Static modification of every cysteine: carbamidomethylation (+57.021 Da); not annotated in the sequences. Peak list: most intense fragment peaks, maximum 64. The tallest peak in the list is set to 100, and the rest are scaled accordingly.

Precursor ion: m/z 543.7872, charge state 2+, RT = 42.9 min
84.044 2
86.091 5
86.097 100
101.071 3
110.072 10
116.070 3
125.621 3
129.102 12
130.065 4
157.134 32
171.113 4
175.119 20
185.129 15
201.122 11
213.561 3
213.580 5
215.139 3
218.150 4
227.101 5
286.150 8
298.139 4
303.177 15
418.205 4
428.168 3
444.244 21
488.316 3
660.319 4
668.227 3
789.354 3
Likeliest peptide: ALIETDPEAK 99%
Mods: none
Theoretical neutral mass: 1085.5605 Da
Precursor error: -0.6 ppm
Bond coverage: 5 of 9
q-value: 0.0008
Precursor neutral mass: 1085.560 Da
Fragment ions:
mz,ion
84.044,E-18 immonium
86.097,L/I immonium
129.102,y1-18
157.134,a2
185.129,b2
201.122,y2-17
218.150,y2
227.101,PE internal
298.139,PEA internal
444.244,y4
660.319,y6
789.354,y7

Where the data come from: The sample material stems from Microbacterium sp. LEw-1055. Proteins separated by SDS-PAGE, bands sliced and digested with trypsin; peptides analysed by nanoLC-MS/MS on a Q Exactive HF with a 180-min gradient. The protease here was trypsin. Note that the instrument was Q Exactive HF.